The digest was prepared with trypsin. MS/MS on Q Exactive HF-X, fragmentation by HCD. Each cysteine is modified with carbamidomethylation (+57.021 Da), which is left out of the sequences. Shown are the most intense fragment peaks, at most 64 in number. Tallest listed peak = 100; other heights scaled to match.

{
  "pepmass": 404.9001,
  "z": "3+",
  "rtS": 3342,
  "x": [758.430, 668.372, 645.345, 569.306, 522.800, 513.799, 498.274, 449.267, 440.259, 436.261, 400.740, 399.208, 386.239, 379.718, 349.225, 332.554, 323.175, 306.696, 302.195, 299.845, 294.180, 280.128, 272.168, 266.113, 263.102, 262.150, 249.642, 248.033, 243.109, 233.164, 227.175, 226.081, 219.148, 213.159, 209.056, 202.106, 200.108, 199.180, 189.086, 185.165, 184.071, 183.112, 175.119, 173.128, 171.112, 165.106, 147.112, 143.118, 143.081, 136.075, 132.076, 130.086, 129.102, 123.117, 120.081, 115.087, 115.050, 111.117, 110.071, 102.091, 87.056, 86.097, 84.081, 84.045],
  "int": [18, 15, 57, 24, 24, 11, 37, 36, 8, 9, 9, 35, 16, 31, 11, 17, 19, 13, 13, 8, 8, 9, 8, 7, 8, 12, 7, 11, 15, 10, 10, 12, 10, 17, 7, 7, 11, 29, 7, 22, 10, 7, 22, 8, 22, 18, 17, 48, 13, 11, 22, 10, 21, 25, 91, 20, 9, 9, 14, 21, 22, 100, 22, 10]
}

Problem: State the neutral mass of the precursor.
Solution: 1211.678 Da [(m/z − 1.00728) × 3].

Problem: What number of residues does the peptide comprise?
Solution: The peptide is 10 residues long.

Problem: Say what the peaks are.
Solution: 84.045 [immonium Q-17], 86.097 [immonium L/I], 87.056 [a1], 110.071 [immonium H], 120.081 [immonium F], 175.119 [y1], 185.165 [VL-28 internal], 199.180 [LI-28 internal], 200.108 [y3^2], 213.159 [VL internal], 226.081 [b2-17], 227.175 [LI internal], 243.109 [b2], 249.642 [y4^2], 262.150 [y2], 323.175 [y5^2], 379.718 [y6^2], 399.208 [y3], 436.261 [y7^2], 498.274 [y4], 645.345 [y5], 758.430 [y6]

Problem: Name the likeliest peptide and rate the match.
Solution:
#1 NQVLIFVHSR (99%)

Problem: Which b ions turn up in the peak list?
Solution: b2.

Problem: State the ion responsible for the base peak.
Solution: m/z 86.097 is due to immonium L/I, that is, the immonium ion of leucine or isoleucine.

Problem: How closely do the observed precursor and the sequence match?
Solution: The computed m/z is 404.8998; the error is therefore +0.8 ppm.